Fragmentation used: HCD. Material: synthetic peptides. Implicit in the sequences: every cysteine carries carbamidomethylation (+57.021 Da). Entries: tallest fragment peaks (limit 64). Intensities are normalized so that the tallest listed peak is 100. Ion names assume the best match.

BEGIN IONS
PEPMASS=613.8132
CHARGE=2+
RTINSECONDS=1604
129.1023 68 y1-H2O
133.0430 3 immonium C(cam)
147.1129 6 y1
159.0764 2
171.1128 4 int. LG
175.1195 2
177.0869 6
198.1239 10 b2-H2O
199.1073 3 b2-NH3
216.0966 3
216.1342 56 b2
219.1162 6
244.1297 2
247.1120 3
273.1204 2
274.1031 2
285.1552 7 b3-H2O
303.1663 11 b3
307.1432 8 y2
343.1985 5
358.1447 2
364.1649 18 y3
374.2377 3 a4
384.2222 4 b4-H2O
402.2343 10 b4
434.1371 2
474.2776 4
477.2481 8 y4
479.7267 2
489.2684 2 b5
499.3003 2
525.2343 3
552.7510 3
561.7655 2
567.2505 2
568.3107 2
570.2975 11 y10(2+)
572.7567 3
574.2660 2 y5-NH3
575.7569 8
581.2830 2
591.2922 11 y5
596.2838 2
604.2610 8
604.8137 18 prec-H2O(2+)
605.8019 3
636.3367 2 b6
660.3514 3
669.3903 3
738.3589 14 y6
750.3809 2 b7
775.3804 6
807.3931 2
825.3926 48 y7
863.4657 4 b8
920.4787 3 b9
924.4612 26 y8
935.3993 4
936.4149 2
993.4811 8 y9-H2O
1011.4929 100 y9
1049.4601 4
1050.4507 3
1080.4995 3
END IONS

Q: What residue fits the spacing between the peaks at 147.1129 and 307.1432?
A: The two peaks differ by 160.0303; this matches cysteine (C) with carbamidomethylation, residue mass 160.0306.

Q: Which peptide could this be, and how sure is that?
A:
1. SKSVSFNLGCK, firm, 99%

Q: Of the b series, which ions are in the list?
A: b2, b3, b4, b5, b6, b7, b8 and b9.

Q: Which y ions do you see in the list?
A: y1, y2, y3, y4, y5, y6, y7, y8, y9 and y10.

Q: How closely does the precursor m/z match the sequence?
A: m/z (calc) = 613.8135; error = -0.5 ppm.